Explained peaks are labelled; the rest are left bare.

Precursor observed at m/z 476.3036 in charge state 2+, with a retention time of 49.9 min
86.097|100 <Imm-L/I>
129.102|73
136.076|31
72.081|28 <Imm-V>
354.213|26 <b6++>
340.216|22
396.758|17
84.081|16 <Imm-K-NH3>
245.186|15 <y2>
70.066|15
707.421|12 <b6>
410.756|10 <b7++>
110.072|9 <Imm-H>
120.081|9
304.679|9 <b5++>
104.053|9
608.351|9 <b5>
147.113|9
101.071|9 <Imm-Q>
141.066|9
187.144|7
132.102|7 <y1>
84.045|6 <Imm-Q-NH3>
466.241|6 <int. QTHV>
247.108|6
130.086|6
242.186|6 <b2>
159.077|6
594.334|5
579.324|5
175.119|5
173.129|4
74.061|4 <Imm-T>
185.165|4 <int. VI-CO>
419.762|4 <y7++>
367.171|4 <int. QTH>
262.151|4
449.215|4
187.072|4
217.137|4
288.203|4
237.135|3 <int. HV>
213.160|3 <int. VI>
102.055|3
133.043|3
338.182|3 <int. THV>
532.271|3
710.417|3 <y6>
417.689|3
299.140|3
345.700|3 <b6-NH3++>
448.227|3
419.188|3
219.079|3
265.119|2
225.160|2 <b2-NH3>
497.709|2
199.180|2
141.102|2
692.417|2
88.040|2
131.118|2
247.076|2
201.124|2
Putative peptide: LKQTHVII (prob. 95%)
Mods: none; Formula: C44H78N12O11; Theoretical neutral mass: 950.5913 Da; Precursor error: +1.4 ppm; Matched intensity: 50%; From protein: Acid phosphatase (NEMVEDRAFT_v1g239170, A7RLP2); Protein's organism: Nematostella vectensis; Residues whose order the peaks leave open: Q3-H5

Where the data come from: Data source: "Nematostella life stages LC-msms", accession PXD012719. Sample: Nematostella vectensis. Protease: trypsin. For these measurements the instrument was Q Exactive and fragmentation was done by HCD.